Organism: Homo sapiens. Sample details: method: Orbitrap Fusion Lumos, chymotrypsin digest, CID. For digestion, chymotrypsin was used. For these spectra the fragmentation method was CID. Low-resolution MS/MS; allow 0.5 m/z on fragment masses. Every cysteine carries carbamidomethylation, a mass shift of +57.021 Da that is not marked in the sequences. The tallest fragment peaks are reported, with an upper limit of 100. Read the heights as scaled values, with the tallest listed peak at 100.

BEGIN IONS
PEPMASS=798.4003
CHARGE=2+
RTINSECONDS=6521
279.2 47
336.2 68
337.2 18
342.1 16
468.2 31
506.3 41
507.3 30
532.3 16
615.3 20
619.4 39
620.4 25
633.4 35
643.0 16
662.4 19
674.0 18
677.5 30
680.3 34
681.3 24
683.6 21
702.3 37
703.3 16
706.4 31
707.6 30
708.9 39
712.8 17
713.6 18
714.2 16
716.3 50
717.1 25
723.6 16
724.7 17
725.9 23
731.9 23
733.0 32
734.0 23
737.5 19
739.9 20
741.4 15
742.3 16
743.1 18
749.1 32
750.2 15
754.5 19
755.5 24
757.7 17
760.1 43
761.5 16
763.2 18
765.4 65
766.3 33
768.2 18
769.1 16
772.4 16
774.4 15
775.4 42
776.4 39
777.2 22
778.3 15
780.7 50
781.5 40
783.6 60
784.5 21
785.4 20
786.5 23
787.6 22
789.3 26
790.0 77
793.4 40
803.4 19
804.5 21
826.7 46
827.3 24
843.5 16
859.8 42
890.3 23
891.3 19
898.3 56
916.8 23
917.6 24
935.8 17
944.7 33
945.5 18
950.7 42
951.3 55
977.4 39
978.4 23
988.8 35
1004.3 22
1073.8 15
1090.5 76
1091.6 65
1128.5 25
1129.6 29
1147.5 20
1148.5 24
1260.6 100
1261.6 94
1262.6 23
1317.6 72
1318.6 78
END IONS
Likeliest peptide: HIGCPDIPSLGLGPY
ID confidence: 99%
Formula: C72H110N18O21S; Theoretical neutral mass: 1594.7814 Da; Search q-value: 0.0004; Cleavage: one end was not made by the enzyme; Order taken from the database: H1-C4, P5-D6, P14-Y15
Matched peaks:
b12: 1260.6
b12 iso1: 1261.6
b10: 1090.5
b13: 1317.6
y3: 336.2
b10 iso1: 1091.6
y2: 279.2
y5: 506.3
b7: 793.4
b9: 977.4
y6: 619.4
b6: 680.3
b4: 468.2
y7: 706.4
b11-H2O: 1129.6
parent-H2O++: 789.3
y11: 1128.5
b9 iso1: 978.4
b11: 1147.5
b6-H2O: 662.4
y8: 803.4